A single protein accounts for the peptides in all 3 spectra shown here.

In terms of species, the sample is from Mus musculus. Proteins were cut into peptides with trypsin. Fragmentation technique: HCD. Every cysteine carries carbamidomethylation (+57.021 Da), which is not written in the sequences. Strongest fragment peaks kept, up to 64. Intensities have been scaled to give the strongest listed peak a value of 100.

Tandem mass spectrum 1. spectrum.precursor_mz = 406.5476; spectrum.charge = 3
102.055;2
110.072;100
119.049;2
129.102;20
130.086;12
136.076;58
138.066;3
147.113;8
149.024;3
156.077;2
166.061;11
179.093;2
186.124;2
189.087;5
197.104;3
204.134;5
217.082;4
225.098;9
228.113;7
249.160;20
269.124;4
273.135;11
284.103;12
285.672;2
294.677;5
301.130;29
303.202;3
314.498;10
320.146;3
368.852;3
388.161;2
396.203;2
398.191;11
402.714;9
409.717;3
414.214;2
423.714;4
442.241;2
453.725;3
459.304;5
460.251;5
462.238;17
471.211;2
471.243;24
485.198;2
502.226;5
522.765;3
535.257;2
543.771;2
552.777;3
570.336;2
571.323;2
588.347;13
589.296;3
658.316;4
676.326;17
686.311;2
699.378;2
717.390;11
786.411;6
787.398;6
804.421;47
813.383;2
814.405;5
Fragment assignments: 147.113 -> y1 +K | 204.134 -> y2 +G | 303.202 -> y3 +V | 459.304 -> y4 +R | 588.347 -> y5 +E | 294.677 -> y5(2+) | 717.390 -> y6 +E | 804.421 -> y7 +S | 402.714 -> y7(2+) | 471.243 -> y8(2+) +H | 314.498 -> y8(3+) | 552.777 -> y9(2+) +Y | 368.852 -> y9(3+) | 414.214 -> b3 +IYH | 129.102 -> y1-H2O | 130.086 -> y1-NH3 | 186.124 -> y2-H2O | 570.336 -> y5-H2O | 571.323 -> y5-NH3 | 285.672 -> y5-H2O(2+) | 699.378 -> y6-H2O | 786.411 -> y7-H2O | 787.398 -> y7-NH3 | 462.238 -> y8-H2O(2+) | 543.771 -> y9-H2O(2+) | 396.203 -> b3-H2O | 249.160 -> a2 | 189.087 -> internal SE-CO | 197.104 -> internal HS-CO | 217.082 -> internal SE | 225.098 -> internal HS | 273.135 -> internal YH-CO | 301.130 -> internal YH | 388.161 -> internal YHS | 442.241 -> internal ERVG | 502.226 -> internal SEER | 102.055 -> E immonium | 110.072 -> H immonium | 136.076 -> Y immonium
Candidates, best first:
  IYHSEERVGK, 99%

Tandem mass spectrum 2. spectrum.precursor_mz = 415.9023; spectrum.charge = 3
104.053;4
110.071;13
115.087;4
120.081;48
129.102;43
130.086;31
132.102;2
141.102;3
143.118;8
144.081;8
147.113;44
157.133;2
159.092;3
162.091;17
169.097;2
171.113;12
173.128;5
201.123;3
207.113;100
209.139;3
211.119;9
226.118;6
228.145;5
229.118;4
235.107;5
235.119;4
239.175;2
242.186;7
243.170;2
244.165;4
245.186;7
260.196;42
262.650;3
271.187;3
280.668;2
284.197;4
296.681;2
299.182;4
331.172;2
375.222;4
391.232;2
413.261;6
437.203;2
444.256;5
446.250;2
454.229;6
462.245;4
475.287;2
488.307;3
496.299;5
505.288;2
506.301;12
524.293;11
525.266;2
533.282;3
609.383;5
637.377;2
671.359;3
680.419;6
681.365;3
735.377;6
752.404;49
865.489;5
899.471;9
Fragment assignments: 147.113 -> y1 +K | 260.196 -> y2 +L | 375.222 -> y3 +D | 488.307 -> y4 +L | 506.301 -> y9(2+) | 235.107 -> b2 +SF | 462.245 -> b4 +AR | 533.282 -> b5 +A | 129.102 -> y1-H2O | 130.086 -> y1-NH3 | 242.186 -> y2-H2O | 243.170 -> y2-NH3 | 207.113 -> a2 | 505.288 -> a5 | 141.102 -> internal AP-CO | 169.097 -> internal AP | 201.123 -> internal LD-CO | 226.118 -> internal PQ | 228.145 -> internal AR | 229.118 -> internal LD | 299.182 -> internal ARA | 446.250 -> internal FARA | 454.229 -> internal PQLD | 120.081 -> F immonium
Candidates, best first:
  SFARAPQLDLK, 99%

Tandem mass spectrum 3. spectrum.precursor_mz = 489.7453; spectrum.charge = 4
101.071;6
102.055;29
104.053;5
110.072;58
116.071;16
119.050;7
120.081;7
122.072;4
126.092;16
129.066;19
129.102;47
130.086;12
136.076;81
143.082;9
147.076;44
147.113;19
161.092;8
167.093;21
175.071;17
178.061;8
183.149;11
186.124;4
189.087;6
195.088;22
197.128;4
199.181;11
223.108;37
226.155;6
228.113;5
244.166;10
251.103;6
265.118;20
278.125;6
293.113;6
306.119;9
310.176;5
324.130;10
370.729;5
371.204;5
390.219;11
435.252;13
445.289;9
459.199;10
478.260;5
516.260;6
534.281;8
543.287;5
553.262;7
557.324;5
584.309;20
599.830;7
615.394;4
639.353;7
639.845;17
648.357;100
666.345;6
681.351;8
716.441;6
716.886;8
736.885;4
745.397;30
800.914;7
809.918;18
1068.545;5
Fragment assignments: 147.113 -> y1 +K | 244.166 -> y2 +P | 370.729 -> y6(2+) | 435.252 -> y7(2+) +E | 543.287 -> y9(2+) +SE | 599.830 -> y10(2+) +L | 648.357 -> y11(2+) +P | 716.886 -> y12(2+) +H | 478.260 -> y12(3+) | 745.397 -> y13(2+) +G | 809.918 -> y14(2+) +E | 175.071 -> b2 +SS | 129.102 -> y1-H2O | 130.086 -> y1-NH3 | 226.155 -> y2-H2O | 1068.545 -> y9-NH3 | 534.281 -> y9-H2O(2+) | 639.353 -> y11-H2O(2+) | 639.845 -> y11-NH3(2+) | 736.885 -> y13-NH3(2+) | 800.914 -> y14-H2O(2+) | 147.076 -> a2 | 167.093 -> internal GH-CO | 195.088 -> internal GH | 223.108 -> internal SY-CO | 251.103 -> internal SY | 265.118 -> internal YE-CO | 293.113 -> internal YE | 306.119 -> internal EGH-H2O | 324.130 -> internal EGH | 102.055 -> E immonium | 110.072 -> H immonium | 136.076 -> Y immonium
Candidates, best first:
  SSYEGHPLSEERRPSPK, 99%

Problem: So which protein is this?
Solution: Secretogranin-1 (Chgb, P16014).

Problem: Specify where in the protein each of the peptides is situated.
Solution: IYHSEERVGK (152-161), SSYEGHPLSEERRPSPK (300-316), SFARAPQLDLK (588-598).

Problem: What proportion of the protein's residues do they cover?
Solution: Covered: 38 of 677 residues = 6%.